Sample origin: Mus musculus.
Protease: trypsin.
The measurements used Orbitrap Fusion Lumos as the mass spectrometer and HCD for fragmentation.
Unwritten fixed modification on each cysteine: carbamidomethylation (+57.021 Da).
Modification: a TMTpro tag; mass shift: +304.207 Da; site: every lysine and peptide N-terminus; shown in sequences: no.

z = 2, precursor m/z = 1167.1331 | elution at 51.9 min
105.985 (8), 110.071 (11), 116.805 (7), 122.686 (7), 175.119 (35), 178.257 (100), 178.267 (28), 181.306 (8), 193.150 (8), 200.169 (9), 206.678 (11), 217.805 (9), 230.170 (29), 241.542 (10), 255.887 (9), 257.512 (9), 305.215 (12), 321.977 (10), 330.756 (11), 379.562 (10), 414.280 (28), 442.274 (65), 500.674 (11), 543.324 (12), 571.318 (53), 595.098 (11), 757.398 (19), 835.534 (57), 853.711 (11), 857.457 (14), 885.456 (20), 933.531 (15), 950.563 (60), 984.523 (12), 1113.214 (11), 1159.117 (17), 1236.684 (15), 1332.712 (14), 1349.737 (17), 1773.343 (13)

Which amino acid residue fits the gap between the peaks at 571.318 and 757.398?
Subtraction gives 186.080, which matches the residue mass of tryptophan (W) (186.079).

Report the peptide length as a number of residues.
Peptide length = 14 residues.

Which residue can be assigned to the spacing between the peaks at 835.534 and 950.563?
The step is 115.029; aspartate (D) has residue mass 115.027 and matches it.

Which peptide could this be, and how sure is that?
HEWQVNGLDDIKDR
Certainty: almost certain, 99%

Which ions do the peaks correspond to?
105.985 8 none
110.071 11 immonium H
116.805 7 none
122.686 7 none
175.119 35 y1
178.257 100 none
178.267 28 none
181.306 8 none
193.150 8 none
200.169 9 none
206.678 11 none
217.805 9 none
230.170 29 none
241.542 10 none
255.887 9 none
257.512 9 none
305.215 12 whole tag
321.977 10 none
330.756 11 none
379.562 10 none
414.280 28 a1
442.274 65 b1
500.674 11 none
543.324 12 a2
571.318 53 b2
595.098 11 none
757.398 19 b3
835.534 57 y4
853.711 11 none
857.457 14 a4
885.456 20 b4
933.531 15 y5-NH3
950.563 60 y5
984.523 12 b5
1113.214 11 none
1159.117 17 none
1236.684 15 none
1332.712 14 y9-NH3
1349.737 17 y9
1773.343 13 none